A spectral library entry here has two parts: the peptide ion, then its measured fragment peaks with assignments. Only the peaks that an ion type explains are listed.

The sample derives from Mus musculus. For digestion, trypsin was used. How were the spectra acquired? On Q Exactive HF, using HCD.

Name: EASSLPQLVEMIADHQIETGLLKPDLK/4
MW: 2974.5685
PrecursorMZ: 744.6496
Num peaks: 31
129.103 648 y1-H2O
130.086 133 y1-NH3
147.113 288 y1
173.092 614 a2
183.076 478 b2-H2O
201.087 294 b2
242.186 168 y2-H2O
260.197 999 y2
270.110 286 b3-H2O
326.170 180 PDL internal
339.202 798 LPQ internal
357.140 351 b4-H2O
438.271 224 PQLV internal
454.266 184 y4-H2O
472.277 954 y4
600.374 241 y5
713.455 144 y6
746.431 146 y13^2
746.930 181 y13^2 iso1
830.121 220 y22^3
830.455 390 y15-H2O^2
839.460 124 y15^2
839.962 143 y15^2 iso1
984.607 169 y9
1026.056 185 y18^2
1026.549 259 y18^2 iso1
1075.585 249 y19^2
1076.079 387 y19^2 iso1
1113.652 167 y10
1132.115 233 y20^2
1226.741 149 y11
P(correct): 99%

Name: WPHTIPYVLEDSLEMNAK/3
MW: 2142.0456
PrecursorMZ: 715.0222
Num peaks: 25
129.103 405 y1-H2O
130.086 212 y1-NH3
136.076 999 imm. Y
147.113 305 y1
159.091 400 imm. W
201.124 652 y2-NH3
218.150 167 y2
315.167 176 y3-NH3
316.150 140 DSL internal
332.192 365 y3
352.197 160 HTI internal
358.159 167 LED internal
360.192 184 PYV internal
448.222 133 b7^2
463.232 424 y4
592.277 430 y5
617.321 164 b5-H2O
635.335 236 b5
705.358 192 y6
792.396 273 y7
895.448 290 b7
907.421 522 y8
994.515 310 b8
1036.460 276 y9
1149.549 154 y10
P(correct): 99%